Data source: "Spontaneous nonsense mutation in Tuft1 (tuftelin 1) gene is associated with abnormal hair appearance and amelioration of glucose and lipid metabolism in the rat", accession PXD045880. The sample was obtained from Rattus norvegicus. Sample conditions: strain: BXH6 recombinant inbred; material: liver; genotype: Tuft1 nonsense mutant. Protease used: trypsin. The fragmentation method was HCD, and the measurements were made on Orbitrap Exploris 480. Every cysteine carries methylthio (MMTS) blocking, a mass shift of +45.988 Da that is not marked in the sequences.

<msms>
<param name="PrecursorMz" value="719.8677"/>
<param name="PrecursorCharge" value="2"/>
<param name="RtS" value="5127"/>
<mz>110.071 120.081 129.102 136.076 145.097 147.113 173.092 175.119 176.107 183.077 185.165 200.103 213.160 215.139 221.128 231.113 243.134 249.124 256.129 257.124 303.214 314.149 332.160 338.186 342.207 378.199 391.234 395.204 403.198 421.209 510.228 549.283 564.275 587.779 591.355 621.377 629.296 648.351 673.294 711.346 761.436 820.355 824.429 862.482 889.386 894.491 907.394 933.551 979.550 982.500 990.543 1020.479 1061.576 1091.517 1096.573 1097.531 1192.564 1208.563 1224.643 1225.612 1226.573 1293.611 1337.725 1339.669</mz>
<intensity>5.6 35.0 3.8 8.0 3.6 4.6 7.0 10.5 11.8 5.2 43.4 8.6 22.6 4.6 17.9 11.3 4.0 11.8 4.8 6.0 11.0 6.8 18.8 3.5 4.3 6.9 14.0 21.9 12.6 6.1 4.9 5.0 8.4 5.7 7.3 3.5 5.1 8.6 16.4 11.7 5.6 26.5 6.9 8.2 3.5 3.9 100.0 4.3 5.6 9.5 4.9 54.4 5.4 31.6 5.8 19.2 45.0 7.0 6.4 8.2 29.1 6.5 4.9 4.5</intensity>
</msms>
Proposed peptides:
  VLEDGTLFWSGSK - near certain
Modifications: none | Calculated mass: 1437.7140 Da | Explained intensity: 26% | Bond coverage: 9 of 12 | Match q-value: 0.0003 | Protein: Ubiquitin-like modifier activating enzyme 7 (Uba7, A0A8I6G652) | Stretches of unproven order: G5-T6, S10-S12
Peak annotations:
147.113: y1+
378.199: y4+
564.275: y5+
711.346: y6+
824.429: y7+
982.500: y9+
1097.531: y10+
1226.573: y11+
1339.669: y12+
213.160: b2+
342.207: b3+
129.102: y1-H2O+
1208.563: y11-H2O+
185.165: a2+
120.081: immonium F